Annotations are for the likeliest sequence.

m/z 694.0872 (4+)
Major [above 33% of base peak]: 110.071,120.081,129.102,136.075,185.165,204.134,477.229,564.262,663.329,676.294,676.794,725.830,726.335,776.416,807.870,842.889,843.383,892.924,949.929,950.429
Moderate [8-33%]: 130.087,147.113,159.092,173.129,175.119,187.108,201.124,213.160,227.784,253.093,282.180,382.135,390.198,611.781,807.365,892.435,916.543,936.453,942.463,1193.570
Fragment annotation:
  110.071 Imm-H
  120.081 Imm-F
  129.102 y(1)-H2O
  130.087 y(1)-NH3
  136.075 Imm-Y
  147.113 y(1)
  185.165 int(VL-CO)
  187.108 y(2)-NH3
  204.134 y(2)
  213.160 int(VL)
  253.093 b(2)
  382.135 b(3)
  390.198 y(4)
  477.229 y(5)
  564.262 y(6)
  611.781 b(10)++
  663.329 y(7)
  676.294 b(11)++
  676.794 b(11)++ iso1
  725.830 b(12)++
  726.335 b(12)++ iso1
  776.416 y(8)
  807.365 b(13)++
  807.870 b(13)++ iso1
  842.889 b(14)++
  843.383 b(14)++ iso1
  949.929 b(16)++
  950.429 b(16)++ iso1
Shortlist:
  DHEKAEFEVHEVYAVDVLVSSGEGK 99%
Formula: C122H185N31O43; Calculated monoisotopic mass: 2772.3243 Da; Matched intensity: 82%; Neutral mass: 2772.320 Da; Residues whose order the peaks leave open: D1-H2, K4-H10, V15-D16, G22-E23

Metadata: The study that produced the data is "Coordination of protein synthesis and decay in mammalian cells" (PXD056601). Taxonomy: Mus musculus. The protease used was trypsin. Instrument: Orbitrap Exploris 480; fragmentation: HCD.